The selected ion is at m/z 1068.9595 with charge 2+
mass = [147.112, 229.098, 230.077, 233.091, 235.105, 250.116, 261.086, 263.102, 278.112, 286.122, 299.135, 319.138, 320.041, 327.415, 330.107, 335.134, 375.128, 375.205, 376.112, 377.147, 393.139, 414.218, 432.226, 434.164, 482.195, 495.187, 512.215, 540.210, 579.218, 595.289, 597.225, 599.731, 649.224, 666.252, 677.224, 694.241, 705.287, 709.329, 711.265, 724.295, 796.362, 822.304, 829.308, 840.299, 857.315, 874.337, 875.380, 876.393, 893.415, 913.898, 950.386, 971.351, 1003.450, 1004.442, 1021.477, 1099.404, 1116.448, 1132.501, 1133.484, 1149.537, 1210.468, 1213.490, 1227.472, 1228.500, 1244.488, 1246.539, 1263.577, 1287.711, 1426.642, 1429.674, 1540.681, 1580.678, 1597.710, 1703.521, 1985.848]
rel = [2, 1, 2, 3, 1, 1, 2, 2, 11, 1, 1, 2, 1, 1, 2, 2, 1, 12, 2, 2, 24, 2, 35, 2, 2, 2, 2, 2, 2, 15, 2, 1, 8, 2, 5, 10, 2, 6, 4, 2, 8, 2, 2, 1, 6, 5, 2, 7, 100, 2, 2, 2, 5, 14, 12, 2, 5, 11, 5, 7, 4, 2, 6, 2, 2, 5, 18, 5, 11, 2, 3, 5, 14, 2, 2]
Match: YNDFGNYNQQPSNYGPMK (near certain)
Modifications: none | Elemental formula: C94H129N25O31S | Share of listed intensity explained: 86% | Bond coverage: 15 of 17 | Source protein: Heterogeneous nuclear ribonucleoproteins A2/B1 (HNRNPA2B1, P22626) | Protein positions: 300-317 | Observed mass: 2135.904 Da | Order taken from the database: Y1-N2, P16-M17
Fragment ions: [(147.112, "y_1"), (375.205, "y_3"), (432.226, "y_4"), (595.289, "y_5"), (709.329, "y_6"), (796.362, "y_7"), (893.415, "y_8"), (1021.477, "y_9"), (1149.537, "y_10"), (1263.577, "y_11"), (1426.642, "y_12"), (1540.681, "y_13"), (1597.710, "y_14"), (278.112, "b_2"), (393.139, "b_3"), (540.210, "b_4"), (597.225, "b_5"), (711.265, "b_6"), (874.337, "b_7"), (1116.448, "b_9"), (1244.488, "b_10"), (414.218, "y_4-H2O"), (876.393, "y_8-NH3"), (1003.450, "y_9-H2O"), (1004.442, "y_9-NH3"), (1132.501, "y_10-NH3"), (1246.539, "y_11-NH3"), (1580.678, "y_14-NH3"), (261.086, "b_2-NH3"), (375.128, "b_3-H2O"), (376.112, "b_3-NH3"), (579.218, "b_5-H2O"), (694.241, "b_6-NH3"), (857.315, "b_7-NH3"), (971.351, "b_8-NH3"), (1099.404, "b_9-NH3"), (1227.472, "b_10-NH3"), (250.116, "a_2"), (512.215, "a_4"), (229.098, "PM internal"), (230.077, "ND internal"), (235.105, "DF-CO internal"), (263.102, "DF internal"), (286.122, "GPM internal"), (299.135, "PSN internal"), (319.138, "FGN internal"), (335.134, "GNY internal"), (377.147, "NDF internal"), (434.164, "NDFG internal")]

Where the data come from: Biological source: Homo sapiens. Sample details: strain: K562; treatment: none (nuclear proteome); extract: nuclear extract, FASP digest; method: label-free, SAX fractionation; fraction: SAX pH 6. Ion dissociation was performed by HCD.